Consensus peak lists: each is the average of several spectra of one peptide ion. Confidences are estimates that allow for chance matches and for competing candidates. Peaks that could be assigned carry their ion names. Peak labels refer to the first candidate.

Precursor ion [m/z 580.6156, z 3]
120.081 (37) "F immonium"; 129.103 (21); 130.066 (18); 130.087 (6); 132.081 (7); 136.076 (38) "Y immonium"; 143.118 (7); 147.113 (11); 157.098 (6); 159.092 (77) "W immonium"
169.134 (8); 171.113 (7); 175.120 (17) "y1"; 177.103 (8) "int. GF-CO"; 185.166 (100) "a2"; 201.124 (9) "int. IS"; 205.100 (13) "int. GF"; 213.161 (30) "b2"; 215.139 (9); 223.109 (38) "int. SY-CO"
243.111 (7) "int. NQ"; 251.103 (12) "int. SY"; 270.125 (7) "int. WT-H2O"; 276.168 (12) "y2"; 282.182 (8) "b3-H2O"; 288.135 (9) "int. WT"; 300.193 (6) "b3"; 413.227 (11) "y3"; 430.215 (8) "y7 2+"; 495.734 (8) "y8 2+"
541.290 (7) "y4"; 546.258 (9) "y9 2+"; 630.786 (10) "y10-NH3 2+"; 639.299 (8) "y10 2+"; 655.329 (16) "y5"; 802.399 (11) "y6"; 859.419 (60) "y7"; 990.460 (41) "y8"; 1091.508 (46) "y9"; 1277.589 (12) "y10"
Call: VISYWTMGFNQHTR
Assignment confidence: very high, 99%
Other possibilities: -
PTMs: none | Chemical formula: C79H114N22O21S | Calculated monoisotopic mass: 1738.8250 Da | Backbone bonds with an ion: 12 of 13 | Taxon: Escherichia coli | Residues the ladder does not order: V1-I2

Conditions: The sample material stems from Escherichia coli. Fragmentation by HCD.